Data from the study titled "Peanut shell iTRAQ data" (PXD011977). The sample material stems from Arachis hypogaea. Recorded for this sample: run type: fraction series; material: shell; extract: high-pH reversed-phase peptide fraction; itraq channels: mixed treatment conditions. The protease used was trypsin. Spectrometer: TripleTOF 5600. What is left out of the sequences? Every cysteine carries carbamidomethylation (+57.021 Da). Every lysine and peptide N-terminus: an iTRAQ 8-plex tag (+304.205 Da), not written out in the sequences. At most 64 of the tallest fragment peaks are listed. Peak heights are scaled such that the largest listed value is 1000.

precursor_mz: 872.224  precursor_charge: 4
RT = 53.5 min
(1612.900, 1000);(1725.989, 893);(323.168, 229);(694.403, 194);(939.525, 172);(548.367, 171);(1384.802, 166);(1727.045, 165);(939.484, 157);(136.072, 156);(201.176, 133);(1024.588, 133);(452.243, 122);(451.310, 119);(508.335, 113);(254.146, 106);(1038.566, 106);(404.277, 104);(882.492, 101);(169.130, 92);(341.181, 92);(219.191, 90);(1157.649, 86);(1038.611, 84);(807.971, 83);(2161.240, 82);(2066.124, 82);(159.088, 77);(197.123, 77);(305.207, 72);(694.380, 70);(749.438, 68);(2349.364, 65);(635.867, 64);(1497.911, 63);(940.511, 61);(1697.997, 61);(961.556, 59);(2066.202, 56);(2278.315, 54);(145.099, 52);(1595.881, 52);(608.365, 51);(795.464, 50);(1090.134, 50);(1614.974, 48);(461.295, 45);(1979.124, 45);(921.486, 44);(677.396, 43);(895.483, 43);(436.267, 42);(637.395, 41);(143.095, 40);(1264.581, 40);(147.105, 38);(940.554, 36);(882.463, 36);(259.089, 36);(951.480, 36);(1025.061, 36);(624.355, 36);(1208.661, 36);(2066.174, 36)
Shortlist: {"AERPTLANINLDIPVGSLVAVVGSTGEGK": 0.99}
Bonds covered: 19 of 28
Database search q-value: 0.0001
Measured neutral mass: 3484.867 Da
Fragment assignments: b12 1612.90 | b13 1725.99 | y4 694.40 | b10 1384.80 | b17-H2O++ 1024.59 | y1 451.31 | y2 508.34 | y8 1038.57 | y6 882.49 | int PVGS 341.18 | b8 1157.65 | b18-H2O 2161.24 | b11++ 749.44 | b20 2349.36 | b9++ 635.87 | a13 1698.00 | b15++ 961.56 | b19 2278.32 | b12-NH3 1595.88 | y5 795.46 | b18++ 1090.13 | b16 1979.12 | y7-H2O 921.49 | y3 637.40 | b17-NH3++ 1025.06 | y10 1208.66 | b17 2066.17